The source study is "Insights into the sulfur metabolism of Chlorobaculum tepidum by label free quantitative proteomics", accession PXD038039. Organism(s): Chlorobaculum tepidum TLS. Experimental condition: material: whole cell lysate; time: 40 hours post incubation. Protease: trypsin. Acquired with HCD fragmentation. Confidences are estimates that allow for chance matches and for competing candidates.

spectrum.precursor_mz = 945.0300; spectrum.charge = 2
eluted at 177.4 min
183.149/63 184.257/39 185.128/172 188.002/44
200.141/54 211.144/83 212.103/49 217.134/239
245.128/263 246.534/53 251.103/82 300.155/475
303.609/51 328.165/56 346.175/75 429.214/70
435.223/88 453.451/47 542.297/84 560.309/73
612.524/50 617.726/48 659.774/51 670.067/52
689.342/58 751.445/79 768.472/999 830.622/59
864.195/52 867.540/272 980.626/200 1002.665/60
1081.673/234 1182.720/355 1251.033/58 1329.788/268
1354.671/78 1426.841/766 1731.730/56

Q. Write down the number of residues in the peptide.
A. Peptide length = 17 residues.

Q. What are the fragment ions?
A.
y7 768.472
y13 1426.841
b3 300.155
y11 1182.720
y8 867.540
y12 1329.788
internal PF 245.128
internal PF-CO 217.134
y10 1081.673
y9 980.626
b2 185.128
y7-NH3 751.445
internal PFT 346.175
internal PFTTL 560.309
internal PFT-H2O 328.165
internal PN 212.103

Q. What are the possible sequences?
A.
#1 IADYPFTTLVPNLGIVR [0.99]